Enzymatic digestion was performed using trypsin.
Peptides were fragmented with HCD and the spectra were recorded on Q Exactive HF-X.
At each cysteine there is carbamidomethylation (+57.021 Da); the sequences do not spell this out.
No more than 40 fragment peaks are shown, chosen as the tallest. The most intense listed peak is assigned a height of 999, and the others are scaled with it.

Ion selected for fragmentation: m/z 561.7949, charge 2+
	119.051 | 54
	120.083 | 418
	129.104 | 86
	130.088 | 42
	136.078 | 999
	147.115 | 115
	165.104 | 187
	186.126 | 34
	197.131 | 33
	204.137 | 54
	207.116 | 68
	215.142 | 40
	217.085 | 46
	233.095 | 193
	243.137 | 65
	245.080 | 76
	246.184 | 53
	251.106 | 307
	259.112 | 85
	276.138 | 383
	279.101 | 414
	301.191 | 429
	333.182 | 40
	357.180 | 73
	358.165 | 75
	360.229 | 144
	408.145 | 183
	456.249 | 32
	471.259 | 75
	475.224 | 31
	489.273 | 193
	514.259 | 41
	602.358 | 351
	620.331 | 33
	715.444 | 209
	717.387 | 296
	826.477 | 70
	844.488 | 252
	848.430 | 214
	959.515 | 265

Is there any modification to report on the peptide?
Negative.

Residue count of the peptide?
Peptide length = 9 residues.

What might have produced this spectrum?
YDELLENVK, probability 0.99

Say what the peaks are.
  136.078 imm Y
  279.101 b2
  602.358 y5
  251.106 a2
  959.515 y8
  844.488 y7
  715.444 y6
  489.273 y4
  408.145 b3
  360.229 y3
  147.115 y1
  129.104 y1-H2O
  245.080 internal DE
  358.165 internal DEL
  471.259 y4-H2O
  357.180 internal LEN
  826.477 y7-H2O
  243.137 internal EL
  246.184 y2
  217.085 internal DE-CO
  130.088 y1-NH3
  215.142 internal EL-CO
  456.249 internal LENV
Likely interfering peptide: FQMPSSIEGK, charge 2, m/z 562.28; its peaks: y2 204.137, b2 276.138, y3 333.182, y6 620.331, y7 717.387, y8 848.430